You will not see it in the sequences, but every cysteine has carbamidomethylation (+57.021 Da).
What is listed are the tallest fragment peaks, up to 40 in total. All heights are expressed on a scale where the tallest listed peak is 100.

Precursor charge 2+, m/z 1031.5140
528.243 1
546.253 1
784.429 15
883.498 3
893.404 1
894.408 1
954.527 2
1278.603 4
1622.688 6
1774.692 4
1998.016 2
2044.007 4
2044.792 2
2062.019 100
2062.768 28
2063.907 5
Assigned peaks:
- 784.43: y7
- 883.50: y8 +V
- 954.53: y9 +A
- 546.25: b5
- 893.40: b8 +M(+15.99)TV
- 1278.60: b12
- 528.24: b5-H2O
- 2062.02: precursor
- 894.41: b8 isotope
Hits: {"SPPYTM(+15.99)TVNTAVPSPTNLR": 0.90}
Elemental formula: C89H144N24O30S; Calculated monoisotopic mass: 2061.0201 Da; Precursor error: -3.2 ppm; Intensity explained: 71%; Bond coverage: 5 of 18; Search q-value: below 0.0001; From protein: Fibronectin (LOC113044581, A0A6P6JME4); Position in protein: 2000-2018; Stretches of unproven order: S1-T5, M6-V8, N9-T10, P13-R19

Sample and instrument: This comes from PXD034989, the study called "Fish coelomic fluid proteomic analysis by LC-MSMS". Cleavage enzyme: trypsin. Tandem mass spectra were obtained on timsTOF Pro.